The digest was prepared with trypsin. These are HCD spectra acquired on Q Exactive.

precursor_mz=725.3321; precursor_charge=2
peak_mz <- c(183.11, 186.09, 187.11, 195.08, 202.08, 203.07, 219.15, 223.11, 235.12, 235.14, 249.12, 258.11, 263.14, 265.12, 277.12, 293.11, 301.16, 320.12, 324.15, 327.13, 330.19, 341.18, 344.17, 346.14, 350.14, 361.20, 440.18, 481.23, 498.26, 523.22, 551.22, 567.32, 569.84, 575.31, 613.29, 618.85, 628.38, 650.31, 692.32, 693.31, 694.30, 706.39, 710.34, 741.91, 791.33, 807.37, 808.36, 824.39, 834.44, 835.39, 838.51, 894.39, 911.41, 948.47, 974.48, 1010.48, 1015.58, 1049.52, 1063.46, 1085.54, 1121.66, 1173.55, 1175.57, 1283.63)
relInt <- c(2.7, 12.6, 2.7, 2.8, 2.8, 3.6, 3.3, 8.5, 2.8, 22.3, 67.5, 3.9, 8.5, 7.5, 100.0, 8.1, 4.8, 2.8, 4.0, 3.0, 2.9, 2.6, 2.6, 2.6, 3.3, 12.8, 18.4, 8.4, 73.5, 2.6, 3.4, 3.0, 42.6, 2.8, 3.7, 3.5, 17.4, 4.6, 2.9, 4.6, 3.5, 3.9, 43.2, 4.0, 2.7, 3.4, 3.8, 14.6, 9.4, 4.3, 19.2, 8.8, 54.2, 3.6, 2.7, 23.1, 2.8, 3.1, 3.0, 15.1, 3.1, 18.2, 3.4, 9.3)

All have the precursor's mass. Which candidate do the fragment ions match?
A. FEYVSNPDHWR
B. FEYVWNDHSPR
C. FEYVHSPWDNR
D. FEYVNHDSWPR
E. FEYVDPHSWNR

A = FEYVSNPDHWR. Counting the matched b and y ions gives 10 for A, 5 for B, 5 for C, 5 for D and 5 for E.

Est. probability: 0.99
Assignments: 361.20 (y2 +WR) | 498.26 (y3 +H) | 613.29 (y4 +D) | 710.34 (y5 +P) | 824.39 (y6 +N) | 911.41 (y7 +S) | 1010.48 (y8 +V) | 1173.55 (y9 +Y) | 277.12 (b2 +FE) | 440.18 (b3 +Y) | 344.17 (y2-NH3) | 481.23 (y3-NH3) | 692.32 (y5-H2O) | 693.31 (y5-NH3) | 894.39 (y7-NH3) | 249.12 (a2) | 187.11 (int(VS)) | 202.08 (int(SN)) | 235.14 (int(YV-CO)) | 263.14 (int(YV)) | 265.12 (int(EY-CO)) | 293.11 (int(EY)) | 324.15 (int(HW)) | 327.13 (int(NPD)) | 350.14 (int(PDH))